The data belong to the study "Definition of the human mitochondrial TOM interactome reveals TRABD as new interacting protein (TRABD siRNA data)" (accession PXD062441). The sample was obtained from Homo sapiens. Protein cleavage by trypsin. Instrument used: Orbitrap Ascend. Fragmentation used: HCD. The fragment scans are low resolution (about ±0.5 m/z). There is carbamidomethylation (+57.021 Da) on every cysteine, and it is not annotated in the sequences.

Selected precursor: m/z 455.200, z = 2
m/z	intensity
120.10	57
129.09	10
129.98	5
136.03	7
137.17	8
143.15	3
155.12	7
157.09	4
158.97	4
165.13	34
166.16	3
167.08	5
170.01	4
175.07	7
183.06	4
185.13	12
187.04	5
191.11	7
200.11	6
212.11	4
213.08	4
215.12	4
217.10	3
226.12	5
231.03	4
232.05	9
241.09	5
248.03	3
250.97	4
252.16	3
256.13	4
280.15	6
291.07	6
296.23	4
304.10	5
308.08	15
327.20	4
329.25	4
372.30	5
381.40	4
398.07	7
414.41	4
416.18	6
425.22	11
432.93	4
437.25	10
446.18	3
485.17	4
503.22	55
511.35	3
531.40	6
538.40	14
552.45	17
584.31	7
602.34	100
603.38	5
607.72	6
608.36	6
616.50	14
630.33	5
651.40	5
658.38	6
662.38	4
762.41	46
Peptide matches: {"FCVSCAR[Label:13C(6)15N(4)]": "very high"}
PTMs: a heavy SILAC label on R7
Elemental formula: C30[13C]6H58N8[15N]4O11S2
Cleavages seen: 6 of 6
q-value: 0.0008
Protein: DNA (cytosine-5)-methyltransferase 1 (DNMT1, P26358)
Order not shown by the fragments: none
What each peak is:
120.10	57	?
129.09	10	?
129.98	5	?
136.03	7	?
137.17	8	?
143.15	3	?
155.12	7	?
157.09	4	?
158.97	4	?
165.13	34	?
166.16	3	?
167.08	5	y1-H2O
170.01	4	?
175.07	7	?
183.06	4	?
185.13	12	y1
187.04	5	?
191.11	7	?
200.11	6	?
212.11	4	?
213.08	4	?
215.12	4	?
217.10	3	?
226.12	5	?
231.03	4	?
232.05	9	?
241.09	5	?
248.03	3	?
250.97	4	?
252.16	3	?
256.13	4	y2
280.15	6	a2
291.07	6	?
296.23	4	?
304.10	5	?
308.08	15	b2
327.20	4	?
329.25	4	?
372.30	5	?
381.40	4	?
398.07	7	?
414.41	4	?
416.18	6	y3
425.22	11	?
432.93	4	?
437.25	10	?
446.18	3	?
485.17	4	y4-H2O
503.22	55	y4
511.35	3	?
531.40	6	?
538.40	14	?
552.45	17	?
584.31	7	y5-H2O
602.34	100	y5
603.38	5	y5 M+1
607.72	6	?
608.36	6	?
616.50	14	?
630.33	5	?
651.40	5	?
658.38	6	?
662.38	4	?
762.41	46	y6